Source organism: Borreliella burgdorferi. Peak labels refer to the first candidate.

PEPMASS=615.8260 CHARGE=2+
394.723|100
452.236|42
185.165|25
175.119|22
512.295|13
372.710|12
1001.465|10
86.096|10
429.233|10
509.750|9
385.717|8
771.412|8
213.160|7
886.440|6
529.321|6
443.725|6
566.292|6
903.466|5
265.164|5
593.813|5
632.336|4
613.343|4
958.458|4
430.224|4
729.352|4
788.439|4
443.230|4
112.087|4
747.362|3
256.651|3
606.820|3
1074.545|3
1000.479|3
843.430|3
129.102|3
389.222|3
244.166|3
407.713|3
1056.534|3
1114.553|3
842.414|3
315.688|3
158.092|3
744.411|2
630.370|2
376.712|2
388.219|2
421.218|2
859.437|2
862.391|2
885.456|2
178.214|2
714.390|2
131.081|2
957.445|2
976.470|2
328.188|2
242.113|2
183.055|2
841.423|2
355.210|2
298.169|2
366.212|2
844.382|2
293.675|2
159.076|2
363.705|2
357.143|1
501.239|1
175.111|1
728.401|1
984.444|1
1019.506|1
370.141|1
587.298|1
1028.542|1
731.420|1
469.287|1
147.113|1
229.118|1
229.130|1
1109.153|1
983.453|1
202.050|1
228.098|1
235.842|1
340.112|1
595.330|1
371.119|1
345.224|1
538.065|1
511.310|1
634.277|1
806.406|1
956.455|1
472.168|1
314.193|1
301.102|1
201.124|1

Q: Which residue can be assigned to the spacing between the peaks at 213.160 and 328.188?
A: Gap of 115.028 observed, consistent with residue mass 115.027 for aspartate (D).

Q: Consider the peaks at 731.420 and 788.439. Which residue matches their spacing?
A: Difference 57.019, in line with glycine (G) (residue mass 57.021).

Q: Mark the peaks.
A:
175.119 y1
529.321 y4
630.370 y5
315.688 y5(2+)
731.420 y6
366.212 y6(2+)
788.439 y7
394.723 y7(2+)
903.466 y8
452.236 y8(2+)
509.750 y9(2+)
566.292 y10(2+)
213.160 b2
328.188 b3
1056.534 b10
158.092 y1-NH3
314.193 y2-NH3
511.310 y4-H2O
512.295 y4-NH3
613.343 y5-NH3
714.390 y6-NH3
771.412 y7-NH3
385.717 y7-H2O(2+)
885.456 y8-H2O
886.440 y8-NH3
443.725 y8-NH3(2+)
1000.479 y9-H2O
1001.465 y9-NH3
501.239 y9-NH3(2+)
1114.553 y10-NH3
185.165 a2
1028.542 a10
606.820 precursor-H2O(2+)
131.081 GT-CO internal
159.076 GT internal
201.124 LD-CO internal
229.118 LD internal
355.210 PTR internal
86.096 Imm-L/I
112.087 Imm-R-NH3

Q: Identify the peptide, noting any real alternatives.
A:
1) VLDN(deam)GTTPTRR, probability 99%